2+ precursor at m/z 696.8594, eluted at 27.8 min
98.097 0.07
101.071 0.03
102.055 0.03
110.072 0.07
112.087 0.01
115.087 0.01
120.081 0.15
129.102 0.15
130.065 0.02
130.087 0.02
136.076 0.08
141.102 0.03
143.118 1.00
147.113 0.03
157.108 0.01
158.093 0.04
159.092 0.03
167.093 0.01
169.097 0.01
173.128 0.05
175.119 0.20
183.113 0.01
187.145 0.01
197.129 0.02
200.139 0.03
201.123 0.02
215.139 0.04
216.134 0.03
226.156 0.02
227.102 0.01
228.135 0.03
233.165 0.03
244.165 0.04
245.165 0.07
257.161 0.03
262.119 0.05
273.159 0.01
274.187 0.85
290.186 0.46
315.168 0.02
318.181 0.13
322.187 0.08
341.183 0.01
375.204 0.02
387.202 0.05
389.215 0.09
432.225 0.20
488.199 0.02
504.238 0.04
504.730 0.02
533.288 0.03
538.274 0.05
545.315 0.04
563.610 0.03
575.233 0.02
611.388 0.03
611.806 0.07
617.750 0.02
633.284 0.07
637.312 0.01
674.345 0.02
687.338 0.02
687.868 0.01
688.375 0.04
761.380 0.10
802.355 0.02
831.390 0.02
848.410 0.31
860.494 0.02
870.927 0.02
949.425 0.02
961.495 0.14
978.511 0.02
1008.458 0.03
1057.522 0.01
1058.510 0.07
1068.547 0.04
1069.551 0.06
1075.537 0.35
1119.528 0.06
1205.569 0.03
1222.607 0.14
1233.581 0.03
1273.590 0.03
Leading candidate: [Carbamidomethyl]-LFNLSKEDDVR - 0.80 / something else - 0.20
Precursor neutral mass: 1391.704 Da
Fragment matches: 143.118 (a1); 274.187 (y2); 290.186 (a2); 1075.537 (y9); 848.410 (y7); 175.119 (y1); 432.225 (b3); 120.081 (F immonium); 961.495 (y8); 1222.607 (y10); 318.181 (b2); 761.380 (y6); 389.215 (y3); 1058.510 (y9-17); 633.284 (y5); 611.806 (y10^2); 1119.528 (b9); 262.119 (int. FN); 173.128 (int. LS-28); 538.274 (y9^2); 158.093 (y1-17); 504.238 (y4); 1205.569 (y10-17); 216.134 (int. SK); 257.161 (y2-17); 200.139 (int. NL-28); 228.135 (int. NL); 102.055 (E immonium); 315.168 (int. NLS); 375.204 (int. FNL); 201.123 (int. LS); 831.390 (y7-17); 488.199 (int. KEDD); 112.087 (R-17 immonium); 1057.522 (y9-18); 157.108 (y1-18); 183.113 (int. LS-18)

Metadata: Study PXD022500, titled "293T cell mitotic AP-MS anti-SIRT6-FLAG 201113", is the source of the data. The sample originates from Homo sapiens. Sample details: strain: HEK293T; material: cells; treatment: paclitaxel (mitotic arrest); time: mitosis; medium: DMEM with 10% fetal bovine serum; extract: anti-FLAG immunoprecipitation, in-gel digest. Proteins were cut into peptides with trypsin. The instrument in this experiment was Q Exactive HF; ions were fragmented by HCD.